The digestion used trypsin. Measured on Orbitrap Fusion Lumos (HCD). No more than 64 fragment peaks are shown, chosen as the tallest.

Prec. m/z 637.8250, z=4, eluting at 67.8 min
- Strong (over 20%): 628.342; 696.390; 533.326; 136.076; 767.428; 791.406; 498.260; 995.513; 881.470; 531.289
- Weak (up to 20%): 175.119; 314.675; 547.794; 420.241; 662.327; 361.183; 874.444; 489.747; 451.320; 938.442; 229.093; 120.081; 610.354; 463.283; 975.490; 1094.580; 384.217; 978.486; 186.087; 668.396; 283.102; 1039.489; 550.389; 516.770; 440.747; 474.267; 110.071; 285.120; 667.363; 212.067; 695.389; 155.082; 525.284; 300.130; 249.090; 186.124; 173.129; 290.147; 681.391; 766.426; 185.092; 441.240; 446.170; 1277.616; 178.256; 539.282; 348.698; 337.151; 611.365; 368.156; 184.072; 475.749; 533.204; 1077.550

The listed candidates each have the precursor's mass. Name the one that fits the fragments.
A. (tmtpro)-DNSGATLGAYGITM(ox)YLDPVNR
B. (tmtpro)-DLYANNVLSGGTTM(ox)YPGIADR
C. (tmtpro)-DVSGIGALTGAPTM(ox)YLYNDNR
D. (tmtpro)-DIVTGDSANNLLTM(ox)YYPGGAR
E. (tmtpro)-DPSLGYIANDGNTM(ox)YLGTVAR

Candidate B: (tmtpro)-DLYANNVLSGGTTM(ox)YPGIADR. The number of matched b and y ions is 2 for A, 17 for B, 2 for C, 3 for D and 2 for E.

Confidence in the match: 0.99
Assigned peaks: 175.119 = y(1), 290.147 = y(2), 361.183 = y(3), 474.267 = y(4), 531.289 = y(5), 628.342 = y(6), 314.675 = y(6) 2+, 791.406 = y(7), 938.442 = y(8), 1039.489 = y(9), 420.241 = b(1), 533.326 = b(2), 696.390 = b(3), 767.428 = b(4), 881.470 = b(5), 995.513 = b(6), 1094.580 = b(7), 874.444 = y(8)-CH4SO, 975.490 = y(9)-CH4SO, 1277.616 = y(13)-CH4SO, 978.486 = b(6)-NH3, 1077.550 = b(7)-NH3, 668.396 = a(3), 155.082 = PG internal, 186.087 = AN internal, 229.093 = NN internal, 249.090 = TM(ox) internal, 300.130 = ANN internal, 136.076 = imm. Y